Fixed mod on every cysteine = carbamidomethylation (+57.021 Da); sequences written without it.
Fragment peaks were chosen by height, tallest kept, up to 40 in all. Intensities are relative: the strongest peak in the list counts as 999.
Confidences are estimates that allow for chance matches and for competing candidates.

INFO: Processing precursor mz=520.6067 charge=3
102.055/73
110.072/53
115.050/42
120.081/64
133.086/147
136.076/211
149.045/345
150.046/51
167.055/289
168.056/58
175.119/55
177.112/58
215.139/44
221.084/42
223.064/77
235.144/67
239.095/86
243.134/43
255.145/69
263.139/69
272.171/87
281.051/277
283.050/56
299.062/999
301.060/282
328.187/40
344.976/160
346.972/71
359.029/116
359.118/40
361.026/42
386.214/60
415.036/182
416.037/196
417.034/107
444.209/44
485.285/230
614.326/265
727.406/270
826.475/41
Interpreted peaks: [(175.119, "y1"), (272.171, "y2"), (386.214, "y3"), (485.285, "y4"), (614.326, "y5"), (727.406, "y6"), (826.475, "y7"), (115.050, "b2"), (359.118, "b4"), (255.145, "y2-NH3"), (328.187, "DIV internal"), (102.055, "imm(E)"), (136.076, "imm(Y)")]
Assignment: GGEDIVYVLEVNPR
Estimated confidence: confident, 99%
Competing matches: -
Modified residues: none | Theoretical neutral mass: 1558.7991 Da | Matched intensity: 27% | Residues the ladder does not order: E3-D4, I5-Y7

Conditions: Digestion: trypsin. Instrument: Q Exactive HF, HCD.